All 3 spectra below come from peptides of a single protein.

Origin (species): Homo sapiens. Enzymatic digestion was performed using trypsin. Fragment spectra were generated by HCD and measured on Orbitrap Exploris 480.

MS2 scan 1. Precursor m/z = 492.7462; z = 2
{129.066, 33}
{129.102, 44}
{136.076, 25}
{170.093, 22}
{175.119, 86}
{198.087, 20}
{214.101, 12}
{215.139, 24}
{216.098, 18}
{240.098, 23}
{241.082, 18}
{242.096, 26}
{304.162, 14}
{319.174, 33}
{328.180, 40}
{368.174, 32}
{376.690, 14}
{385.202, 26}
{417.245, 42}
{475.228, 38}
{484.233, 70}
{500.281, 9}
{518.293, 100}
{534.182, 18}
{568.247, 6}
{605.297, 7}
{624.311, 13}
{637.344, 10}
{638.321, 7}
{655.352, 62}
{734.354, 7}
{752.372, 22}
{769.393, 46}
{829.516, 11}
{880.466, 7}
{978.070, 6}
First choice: GGTNHTLER - 99%
Fragment annotation:
{129.066, 33} "?"
{129.102, 44} "?"
{136.076, 25} "?"
{170.093, 22} "?"
{175.119, 86} "y1"
{198.087, 20} "b3-H2O"
{214.101, 12} "?"
{215.139, 24} "int TL"
{216.098, 18} "b3"
{240.098, 23} "?"
{241.082, 18} "?"
{242.096, 26} "?"
{304.162, 14} "y2"
{319.174, 33} "y5-H2O 2+"
{328.180, 40} "y5 2+"
{368.174, 32} "?"
{376.690, 14} "y6-NH3 2+"
{385.202, 26} "y6 2+"
{417.245, 42} "y3"
{475.228, 38} "?"
{484.233, 70} "prec-NH3 2+"
{500.281, 9} "y4-H2O"
{518.293, 100} "y4"
{534.182, 18} "?"
{568.247, 6} "b6"
{605.297, 7} "?"
{624.311, 13} "?"
{637.344, 10} "y5-H2O"
{638.321, 7} "y5-NH3"
{655.352, 62} "y5"
{734.354, 7} "?"
{752.372, 22} "y6-NH3"
{769.393, 46} "y6"
{829.516, 11} "?"
{880.466, 7} "?"
{978.070, 6} "?"

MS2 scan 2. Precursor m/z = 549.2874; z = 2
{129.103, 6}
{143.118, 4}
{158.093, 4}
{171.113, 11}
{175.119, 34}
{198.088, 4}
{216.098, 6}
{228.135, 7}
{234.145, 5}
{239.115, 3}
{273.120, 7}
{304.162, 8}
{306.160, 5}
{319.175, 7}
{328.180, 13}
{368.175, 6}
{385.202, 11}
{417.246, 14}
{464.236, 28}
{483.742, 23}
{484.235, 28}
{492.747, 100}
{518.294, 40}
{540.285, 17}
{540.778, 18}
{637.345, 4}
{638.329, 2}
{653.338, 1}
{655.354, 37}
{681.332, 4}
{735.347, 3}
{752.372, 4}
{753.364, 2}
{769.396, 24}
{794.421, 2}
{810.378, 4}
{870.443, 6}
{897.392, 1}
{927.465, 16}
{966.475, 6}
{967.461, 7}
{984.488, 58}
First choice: IGGTNHTLER - 99%
Fragment annotation:
{129.103, 6} "?"
{143.118, 4} "a2"
{158.093, 4} "y1-NH3"
{171.113, 11} "b2"
{175.119, 34} "y1"
{198.088, 4} "int TN-H2O"
{216.098, 6} "int TN"
{228.135, 7} "b3"
{234.145, 5} "?"
{239.115, 3} "int HT"
{273.120, 7} "int GTN"
{304.162, 8} "y2"
{306.160, 5} "?"
{319.175, 7} "y5-H2O 2+"
{328.180, 13} "y5 2+"
{368.175, 6} "?"
{385.202, 11} "y6 2+"
{417.246, 14} "y3"
{464.236, 28} "y8 2+"
{483.742, 23} "y9-H2O 2+"
{484.235, 28} "y9-NH3 2+"
{492.747, 100} "y9 2+"
{518.294, 40} "y4"
{540.285, 17} "prec-H2O 2+"
{540.778, 18} "prec-NH3 2+"
{637.345, 4} "y5-H2O"
{638.329, 2} "y5-NH3"
{653.338, 1} "a7"
{655.354, 37} "y5"
{681.332, 4} "b7"
{735.347, 3} "?"
{752.372, 4} "y6-NH3"
{753.364, 2} "?"
{769.396, 24} "y6"
{794.421, 2} "b8"
{810.378, 4} "?"
{870.443, 6} "y7"
{897.392, 1} "?"
{927.465, 16} "y8"
{966.475, 6} "y9-H2O"
{967.461, 7} "y9-NH3"
{984.488, 58} "y9"

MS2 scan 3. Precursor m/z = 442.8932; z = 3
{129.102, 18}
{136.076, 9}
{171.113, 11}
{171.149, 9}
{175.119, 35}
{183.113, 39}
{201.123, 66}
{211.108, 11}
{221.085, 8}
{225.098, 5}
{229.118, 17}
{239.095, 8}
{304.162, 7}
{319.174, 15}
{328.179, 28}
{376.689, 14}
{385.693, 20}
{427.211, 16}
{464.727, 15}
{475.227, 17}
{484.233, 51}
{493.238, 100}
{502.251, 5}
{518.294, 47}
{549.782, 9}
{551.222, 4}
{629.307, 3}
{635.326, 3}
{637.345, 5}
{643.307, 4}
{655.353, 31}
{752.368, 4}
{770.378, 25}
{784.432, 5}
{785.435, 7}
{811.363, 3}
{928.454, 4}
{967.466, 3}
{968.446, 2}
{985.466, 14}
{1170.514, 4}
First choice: EVIGGTN(deam)HTLER - 99%
Fragment annotation:
{129.102, 18} "?"
{136.076, 9} "?"
{171.113, 11} "int IG"
{171.149, 9} "?"
{175.119, 35} "y1"
{183.113, 39} "?"
{201.123, 66} "a2"
{211.108, 11} "b2-H2O"
{221.085, 8} "?"
{225.098, 5} "?"
{229.118, 17} "b2"
{239.095, 8} "?"
{304.162, 7} "y2"
{319.174, 15} "y5-H2O 2+"
{328.179, 28} "y5 2+"
{376.689, 14} "y6-H2O 2+"
{385.693, 20} "y6 2+"
{427.211, 16} "y7-H2O 2+"
{464.727, 15} "y8 2+"
{475.227, 17} "?"
{484.233, 51} "y9-H2O 2+"
{493.238, 100} "y9 2+"
{502.251, 5} "?"
{518.294, 47} "y4"
{549.782, 9} "y10 2+"
{551.222, 4} "?"
{629.307, 3} "?"
{635.326, 3} "?"
{637.345, 5} "y5-H2O"
{643.307, 4} "?"
{655.353, 31} "y5"
{752.368, 4} "y6-H2O"
{770.378, 25} "y6"
{784.432, 5} "?"
{785.435, 7} "?"
{811.363, 3} "?"
{928.454, 4} "y8"
{967.466, 3} "y9-H2O"
{968.446, 2} "y9-NH3"
{985.466, 14} "y9"
{1170.514, 4} "?"

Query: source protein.
NFX1-type zinc finger-containing protein 1 (ZNFX1, Q9P2E3).